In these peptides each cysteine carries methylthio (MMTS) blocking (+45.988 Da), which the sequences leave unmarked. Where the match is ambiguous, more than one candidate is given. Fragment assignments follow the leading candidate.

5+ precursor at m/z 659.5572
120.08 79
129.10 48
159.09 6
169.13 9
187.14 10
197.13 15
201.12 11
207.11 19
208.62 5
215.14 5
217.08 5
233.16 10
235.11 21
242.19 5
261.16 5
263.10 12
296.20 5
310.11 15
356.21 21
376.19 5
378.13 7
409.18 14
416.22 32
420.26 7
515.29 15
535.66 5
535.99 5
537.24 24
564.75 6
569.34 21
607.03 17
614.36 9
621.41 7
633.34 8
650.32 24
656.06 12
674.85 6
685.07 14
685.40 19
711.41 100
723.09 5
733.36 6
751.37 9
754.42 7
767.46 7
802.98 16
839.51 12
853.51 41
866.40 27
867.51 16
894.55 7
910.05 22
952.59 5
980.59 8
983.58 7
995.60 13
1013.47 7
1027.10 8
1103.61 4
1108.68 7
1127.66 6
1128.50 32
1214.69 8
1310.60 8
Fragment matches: y4 416.22, y4++ 208.62, y5 515.29, y6 614.36, y7 711.41, y7++ 356.21, y8 839.51, y8++ 420.26, y9 952.59, y14++ 767.46, y15++ 802.98, y15+++ 535.66, y16++ 853.51, y16+++ 569.34, y17++ 910.05, y17+++ 607.03, y18++ 983.58, y18+++ 656.06, y19++ 1027.10, y19+++ 685.07, y22++ 1214.69, b3 310.11, b4 409.18, b5 537.24, b6 650.32, b7 751.37, b7++ 376.19, b8 866.40, b9 1013.47, b10 1128.50, b10++ 564.75, b7-H2O 733.36, b12-H2O 1310.60, int(PV-CO) 169.13, int(LT-CO) 187.14, int(PV) 197.13, int(LS) 201.12, int(SF-CO) 207.11, int(LT) 215.14, int(TD) 217.08, int(FL-CO) 233.16, int(SF) 235.11, int(LK) 242.19, int(FL) 261.16, int(DF) 263.10, int(PVV) 296.20, int(DFD) 378.13, imm F 120.08, y15+++ 13C 535.99, y19+++ 13C 685.40
Best hit: DGHVQLTDFDLSFLTASRPQLLKPVVPSGR
Confidence: confident, 99%
PTMs: none; Molecular formula: C148H237N41O44; Calculated mass: 3292.7568 Da; Precursor mass error: -2.2 ppm; Matched intensity: 84%; Protein's organism: Marchantia polymorpha; Order not fixed by the main ion series: D1-H3, S17-L21, P27-R30

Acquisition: The sample originates from Marchantia polymorpha. The proteins had been digested by trypsin. Instrument and fragmentation method: Orbitrap Exploris 480, HCD.